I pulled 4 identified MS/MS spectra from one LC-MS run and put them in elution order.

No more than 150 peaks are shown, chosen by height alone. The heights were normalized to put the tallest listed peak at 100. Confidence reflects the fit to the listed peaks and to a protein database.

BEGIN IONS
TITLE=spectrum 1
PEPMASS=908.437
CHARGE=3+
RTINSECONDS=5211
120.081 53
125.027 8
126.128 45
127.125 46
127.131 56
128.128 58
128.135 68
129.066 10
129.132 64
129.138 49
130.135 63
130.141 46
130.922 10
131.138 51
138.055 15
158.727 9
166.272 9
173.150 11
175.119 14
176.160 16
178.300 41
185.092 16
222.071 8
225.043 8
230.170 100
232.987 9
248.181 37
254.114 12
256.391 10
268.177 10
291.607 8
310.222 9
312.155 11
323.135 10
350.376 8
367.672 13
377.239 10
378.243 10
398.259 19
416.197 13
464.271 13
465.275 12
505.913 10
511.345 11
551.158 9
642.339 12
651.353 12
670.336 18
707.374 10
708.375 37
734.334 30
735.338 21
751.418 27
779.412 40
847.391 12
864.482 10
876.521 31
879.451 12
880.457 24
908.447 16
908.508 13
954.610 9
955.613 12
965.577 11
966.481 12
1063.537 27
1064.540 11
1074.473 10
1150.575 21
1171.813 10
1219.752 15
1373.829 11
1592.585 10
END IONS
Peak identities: 230.170 [whole tag], 128.135 [tag reporter], 129.132 [tag reporter], 130.135 [tag reporter], 128.128 [tag reporter], 127.131 [tag reporter], 120.081 [imm(F)], 131.138 [tag reporter], 129.138 [tag reporter], 130.141 [tag reporter], 127.125 [tag reporter], 126.128 [tag reporter], 734.334 [b4], 1063.537 [y11], 880.457 [y9 isotope], 1150.575 [y12], 735.338 [b4 isotope], 670.336 [b4-CH4SO], 175.119 [y1], 966.481 [y10], 879.451 [y9], 1064.540 [y11 isotope], 1074.473 [b8-H2O]
Assignment: [+229.1629]-DM[+15.9949]NQPSSSFFSVSPSSTSSATVAR via the M+1 peak 90%
PTMs: a TMT 6/10/11-plex tag on the N-terminus and oxidation on M2 | Cleavages seen: 6 of 23 | Observed mass: 2722.289 Da (M+1 peak)

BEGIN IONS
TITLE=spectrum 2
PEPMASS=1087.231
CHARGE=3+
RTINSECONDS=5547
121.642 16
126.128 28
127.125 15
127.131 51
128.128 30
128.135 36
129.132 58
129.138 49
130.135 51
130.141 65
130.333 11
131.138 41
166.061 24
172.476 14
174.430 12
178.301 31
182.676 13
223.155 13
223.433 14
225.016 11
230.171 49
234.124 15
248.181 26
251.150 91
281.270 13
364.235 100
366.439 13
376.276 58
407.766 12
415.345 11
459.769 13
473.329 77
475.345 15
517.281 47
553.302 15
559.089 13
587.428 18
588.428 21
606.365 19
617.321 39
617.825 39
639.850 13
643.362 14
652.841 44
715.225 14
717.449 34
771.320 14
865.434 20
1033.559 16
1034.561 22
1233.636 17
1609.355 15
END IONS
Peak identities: 130.141 [tag reporter], 129.132 [tag reporter], 376.276 [y1], 130.135 [tag reporter], 127.131 [tag reporter], 129.138 [tag reporter], 230.171 [whole tag], 517.281 [b5++], 652.841 [b8++], 131.138 [tag reporter], 617.321 [b7++], 617.825 [b7++ isotope], 128.135 [tag reporter], 128.128 [tag reporter], 126.128 [tag reporter], 1034.561 [b5 isotope], 588.428 [y3], 587.428 [b1], 1233.636 [b7], 1033.559 [b5], 475.345 [y2], 127.125 [tag reporter], 459.769 [b4++]
Assignment: [+229.1629]-K[+229.1629]TDDDAEAIC[+57.0215]SM[+15.9949]C[+57.0215]NALTTAQIVK[+229.1629] via the M+1 peak 90%
PTMs: a TMT 6/10/11-plex tag on the N-terminus, a TMT 6/10/11-plex tag on K1, carbamidomethylation on C10, oxidation on M12, carbamidomethylation on C13 and a TMT 6/10/11-plex tag on K23 | Cleavages seen: 8 of 22 | Observed mass: 3258.671 Da (M+1 peak)

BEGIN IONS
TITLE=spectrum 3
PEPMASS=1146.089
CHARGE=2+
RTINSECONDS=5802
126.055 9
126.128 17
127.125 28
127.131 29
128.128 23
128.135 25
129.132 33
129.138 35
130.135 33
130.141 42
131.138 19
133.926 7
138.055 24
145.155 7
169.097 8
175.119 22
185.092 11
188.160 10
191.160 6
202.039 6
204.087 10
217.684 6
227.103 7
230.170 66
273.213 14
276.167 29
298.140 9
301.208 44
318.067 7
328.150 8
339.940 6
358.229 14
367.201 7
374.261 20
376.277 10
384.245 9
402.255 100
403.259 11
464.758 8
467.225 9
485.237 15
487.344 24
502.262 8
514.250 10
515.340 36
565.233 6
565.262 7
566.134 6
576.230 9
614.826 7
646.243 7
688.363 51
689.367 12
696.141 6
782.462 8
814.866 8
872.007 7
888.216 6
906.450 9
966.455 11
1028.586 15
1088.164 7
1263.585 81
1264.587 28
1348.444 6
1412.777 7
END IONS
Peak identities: 402.255 [b2], 1263.585 [y11], 230.170 [whole tag], 688.363 [y6], 301.208 [b1], 130.141 [tag reporter], 515.340 [b3], 129.138 [tag reporter], 129.132 [tag reporter], 130.135 [tag reporter], 276.167 [y2], 127.131 [tag reporter], 127.125 [tag reporter], 1264.587 [y11 isotope], 128.135 [tag reporter], 487.344 [a3], 128.128 [tag reporter], 175.119 [y1], 374.261 [a2], 131.138 [tag reporter], 126.128 [tag reporter], 1028.586 [b8], 485.237 [y4-NH3], 273.213 [a1], 689.367 [y6 isotope], 185.092 [internal PS], 966.455 [y8], 403.259 [b2 isotope], 514.250 [internal PSTLD], 384.245 [b2-H2O], 576.230 [internal PAEYD], 298.140 [internal PAE], 502.262 [y4], 169.097 [internal PA], 328.150 [internal PET], 782.462 [b6-H2O], 227.103 [internal PE]
Assignment: [+229.1629]-ATLPSTLDPAEYDVSPETR 99%
PTMs: a TMT 6/10/11-plex tag on the N-terminus | Cleavages seen: 9 of 18 | Observed mass: 2290.163 Da

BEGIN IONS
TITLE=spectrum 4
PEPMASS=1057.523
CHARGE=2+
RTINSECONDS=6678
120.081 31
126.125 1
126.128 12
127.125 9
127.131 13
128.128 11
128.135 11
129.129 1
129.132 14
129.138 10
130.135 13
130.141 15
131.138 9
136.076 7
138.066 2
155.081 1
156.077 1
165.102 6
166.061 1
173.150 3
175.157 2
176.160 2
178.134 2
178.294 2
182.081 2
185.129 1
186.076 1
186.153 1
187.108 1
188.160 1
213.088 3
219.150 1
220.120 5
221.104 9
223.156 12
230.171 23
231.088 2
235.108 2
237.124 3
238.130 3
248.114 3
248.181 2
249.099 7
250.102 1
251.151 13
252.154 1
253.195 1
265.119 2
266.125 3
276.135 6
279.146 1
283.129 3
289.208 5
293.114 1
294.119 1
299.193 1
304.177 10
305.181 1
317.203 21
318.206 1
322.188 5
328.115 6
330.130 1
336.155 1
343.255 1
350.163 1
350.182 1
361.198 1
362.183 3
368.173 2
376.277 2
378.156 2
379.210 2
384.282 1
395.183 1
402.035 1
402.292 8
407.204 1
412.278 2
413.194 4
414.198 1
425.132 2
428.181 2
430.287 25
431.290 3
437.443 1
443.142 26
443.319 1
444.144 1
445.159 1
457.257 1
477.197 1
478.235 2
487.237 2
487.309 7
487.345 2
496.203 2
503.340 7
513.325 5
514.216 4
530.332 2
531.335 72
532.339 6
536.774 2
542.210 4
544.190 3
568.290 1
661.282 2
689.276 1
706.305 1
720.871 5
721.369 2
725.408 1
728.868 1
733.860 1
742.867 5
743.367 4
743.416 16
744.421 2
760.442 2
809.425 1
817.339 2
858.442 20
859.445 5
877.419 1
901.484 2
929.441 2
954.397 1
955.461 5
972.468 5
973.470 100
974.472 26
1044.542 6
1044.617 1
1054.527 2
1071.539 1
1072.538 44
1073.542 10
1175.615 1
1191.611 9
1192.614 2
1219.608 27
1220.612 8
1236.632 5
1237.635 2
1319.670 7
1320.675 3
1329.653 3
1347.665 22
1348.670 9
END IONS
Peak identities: 973.470 [b7], 531.335 [b3], 1072.538 [b8], 120.081 [imm(F)], 1219.608 [b9], 974.472 [b7 isotope], 443.142 [internal PDDD], 430.287 [b2], 230.171 [whole tag], 1347.665 [b10], 317.203 [b1], 858.442 [b6], 743.416 [b5], 130.141 [tag reporter], 129.132 [tag reporter], 130.135 [tag reporter], 127.131 [tag reporter], 251.151 [internal HL], 223.156 [internal HL-CO], 126.128 [tag reporter], 128.135 [tag reporter], 128.128 [tag reporter], 129.138 [tag reporter], 1073.542 [b8 isotope], 1348.670 [b10 isotope], 127.125 [tag reporter], 131.138 [tag reporter], 1191.611 [a9], 402.292 [a2], 1220.612 [b9 isotope], 503.340 [a3], 1319.670 [a10], 136.076 [imm(Y)], 1044.542 [a8], 276.135 [internal FQ], 532.339 [b3 isotope], 328.115 [internal PDD], 955.461 [b7-H2O], 322.188 [internal HLA], 742.867 [b11++], 289.208 [a1], 513.325 [b3-H2O], 859.445 [b6 isotope], 542.210 [internal PDDDV], 413.194 [internal FQH], 743.367 [b11++ isotope], 1329.653 [b10-H2O], 283.129 [y2], 213.088 [internal PD], 238.130 [internal QH-CO], 431.290 [b2 isotope], 1320.675 [a10 isotope], 266.125 [internal QH], 379.210 [internal QHL], 1192.614 [a9 isotope], 235.108 [internal AY], 265.119 [y2-H2O], 182.081 [y1], 1054.527 [b8-H2O], 412.278 [b2-H2O], 744.421 [b5 isotope], 428.181 [y3-H2O], 444.144 [internal PDDD isotope], 689.276 [internal PDDDVF], 445.159 [internal DDDV], 330.130 [internal DDV], 318.206 [b1 isotope], 477.197 [internal DDVF], 414.198 [internal FQH isotope], 877.419 [y7-H2O], 185.129 [internal LA], 252.154 [internal HL isotope], 336.155 [internal AYT], 725.408 [b5-H2O], 733.860 [b11-H2O++], 129.129 [tag reporter], 126.125 [tag reporter]
Assignment: [+229.1629]-SLTPDDDVFQHLAYTY 99%
PTMs: a TMT 6/10/11-plex tag on the N-terminus | Cleavages seen: 12 of 15 | Observed mass: 2113.031 Da

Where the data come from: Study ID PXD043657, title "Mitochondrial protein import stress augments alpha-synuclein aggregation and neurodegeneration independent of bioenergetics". The material is from Mus musculus. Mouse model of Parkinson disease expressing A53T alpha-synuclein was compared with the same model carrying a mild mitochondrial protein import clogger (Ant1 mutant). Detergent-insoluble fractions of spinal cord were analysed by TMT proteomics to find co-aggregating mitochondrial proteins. Recorded for this sample: material: spinal cord, Triton X-100 insoluble fraction; extract: 0.5% Triton X-100 insoluble fraction. Protein cleavage by trypsin. What were the spectra measured on? Orbitrap Fusion Lumos.